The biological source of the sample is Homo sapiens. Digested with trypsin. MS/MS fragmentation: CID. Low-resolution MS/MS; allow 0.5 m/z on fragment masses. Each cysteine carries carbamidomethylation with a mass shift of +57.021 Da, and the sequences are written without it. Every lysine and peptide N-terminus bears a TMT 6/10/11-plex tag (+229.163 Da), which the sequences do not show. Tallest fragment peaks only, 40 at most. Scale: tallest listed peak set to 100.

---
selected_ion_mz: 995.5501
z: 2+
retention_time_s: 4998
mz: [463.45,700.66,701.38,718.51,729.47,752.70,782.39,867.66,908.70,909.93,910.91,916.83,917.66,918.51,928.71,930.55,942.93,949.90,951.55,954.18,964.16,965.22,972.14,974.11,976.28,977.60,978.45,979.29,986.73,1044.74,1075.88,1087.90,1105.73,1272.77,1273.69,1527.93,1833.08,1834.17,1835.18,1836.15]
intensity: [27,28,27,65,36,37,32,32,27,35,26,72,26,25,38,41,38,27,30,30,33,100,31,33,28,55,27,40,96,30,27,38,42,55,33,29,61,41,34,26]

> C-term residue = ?
Residue: lysine (K).

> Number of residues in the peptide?
Peptide length = 13 residues.

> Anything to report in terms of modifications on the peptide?
None to report.

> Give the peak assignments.
y2 +SK 463.45
y5 +ALA 718.51
y8 +EEE 1105.73
y11^2+ +LER 752.70
b4 729.47
b8 1272.77
b11 +ALA 1527.93
y5-18 700.66
b5-18 867.66
a4 or y5-17 701.38
parent-18^2+ 986.73
b8 iso1 1273.69

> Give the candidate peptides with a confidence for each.
QELEREEEALASK - 98%

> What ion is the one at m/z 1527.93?
m/z 1527.93 is identified as b11, representing the first 11 residues (QELEREEEALA), charge 1+.